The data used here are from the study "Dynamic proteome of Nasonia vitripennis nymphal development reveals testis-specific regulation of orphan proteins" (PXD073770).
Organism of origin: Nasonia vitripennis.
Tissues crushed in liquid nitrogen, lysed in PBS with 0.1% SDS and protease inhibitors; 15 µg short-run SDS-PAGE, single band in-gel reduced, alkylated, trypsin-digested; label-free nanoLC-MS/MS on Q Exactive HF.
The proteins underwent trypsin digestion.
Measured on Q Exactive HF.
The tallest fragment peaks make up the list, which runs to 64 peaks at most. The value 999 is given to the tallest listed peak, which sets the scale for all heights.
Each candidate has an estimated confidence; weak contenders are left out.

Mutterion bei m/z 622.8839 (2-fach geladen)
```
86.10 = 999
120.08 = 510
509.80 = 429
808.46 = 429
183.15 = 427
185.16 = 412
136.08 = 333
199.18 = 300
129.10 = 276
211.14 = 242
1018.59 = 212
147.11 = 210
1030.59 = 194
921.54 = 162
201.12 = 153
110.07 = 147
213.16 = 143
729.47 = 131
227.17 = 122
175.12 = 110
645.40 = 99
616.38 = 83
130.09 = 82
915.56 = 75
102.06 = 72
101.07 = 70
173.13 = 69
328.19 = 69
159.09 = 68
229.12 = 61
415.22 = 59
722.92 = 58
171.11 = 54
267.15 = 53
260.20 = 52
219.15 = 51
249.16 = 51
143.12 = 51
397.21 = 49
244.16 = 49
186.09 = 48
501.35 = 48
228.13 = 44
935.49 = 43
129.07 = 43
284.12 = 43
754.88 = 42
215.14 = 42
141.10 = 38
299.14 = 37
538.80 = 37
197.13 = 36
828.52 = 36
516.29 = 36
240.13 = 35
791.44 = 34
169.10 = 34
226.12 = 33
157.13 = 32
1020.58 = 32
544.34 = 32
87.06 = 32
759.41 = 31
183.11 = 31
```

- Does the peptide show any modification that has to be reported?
  No reportable modification.

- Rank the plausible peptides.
  LLPLYTNGLLK
Chance of being right: 0.99

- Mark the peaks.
  imm(L/I): 86.10
imm(N): 87.06
y1-H2O+: 129.10
y1-NH3+: 130.09
imm(Y): 136.08
int GL-CO: 143.12
y1+: 147.11
int GL: 171.11
int LP-CO: 183.15
a2+: 199.18
int LP: 211.14
b2+: 227.17
y2+: 260.20
y9++: 509.80
y5+: 544.34
y6+: 645.40
y7-NH3+: 791.44
y7+: 808.46
y8+: 921.54
y9+: 1018.59